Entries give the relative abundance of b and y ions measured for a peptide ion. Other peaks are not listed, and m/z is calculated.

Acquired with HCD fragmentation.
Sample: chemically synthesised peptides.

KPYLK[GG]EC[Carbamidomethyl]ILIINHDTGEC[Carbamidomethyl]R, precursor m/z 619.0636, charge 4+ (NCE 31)
-----
(175.119,13) (y1)
(226.155,18) (b2)
(335.150,14) (y2)
(372.724,5) (b5++)
(389.218,14) (b3)
(437.245,9) (b6++)
(437.677,23) (y7++)
(443.219,6) (y11+++)
(494.699,28) (y8++)
(502.302,26) (b4)
(517.260,16) (b7++)
(521.214,10) (y4)
(534.257,7) (y13+++)
(573.802,14) (b8++)
(607.783,67) (y10++)
(622.261,31) (y5)
(630.344,7) (b9++)
(657.984,7) (y15+++)
(664.325,100) (y11++)
(720.867,27) (y12++)
(737.288,33) (y6)
(744.440,6) (b5)
(782.384,24) (y18+++)
(800.882,17) (y13++)
(865.403,12) (y14++)
(873.483,12) (b6)
(988.390,24) (y8)
(1033.514,11) (b7)
(1101.474,13) (y9)
(1146.598,7) (b8)
-----

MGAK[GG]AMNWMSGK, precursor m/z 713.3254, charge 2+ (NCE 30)
-----
(147.113,13) (y1)
(189.069,17) (b2)
(204.134,26) (y2)
(260.106,10) (b3)
(291.166,59) (y3)
(422.207,22) (y4)
(502.244,28) (b4)
(573.281,17) (b5)
(583.776,31) (y9++)
(608.286,19) (y5)
(619.294,28) (y10++)
(647.805,24) (y11++)
(704.322,19) (b6)
(722.329,29) (y6)
(853.370,54) (y7)
(924.407,100) (y8)
(1004.444,12) (b8)
(1135.484,7) (b9)
(1166.545,14) (y9)
(1237.582,8) (y10)
(1294.603,10) (y11)
-----

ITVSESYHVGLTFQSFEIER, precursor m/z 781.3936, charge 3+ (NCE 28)
-----
(175.119,9) (y1)
(215.139,27) (b2)
(304.162,2) (y2)
(546.288,6) (y4)
(635.327,2) (y10++)
(693.357,8) (y5)
(780.389,22) (y6)
(781.896,100) (b14++)
(906.949,9) (y15++)
(908.447,15) (y7)
(971.471,7) (y16++)
(1014.987,30) (y17++)
(1016.505,9) (b9)
(1055.516,13) (y8)
(1064.521,33) (y18++)
(1115.045,19) (y19++)
(1156.563,9) (y9)
(1269.647,2) (y10)
(1326.669,14) (y11)
(1425.737,3) (y12)
-----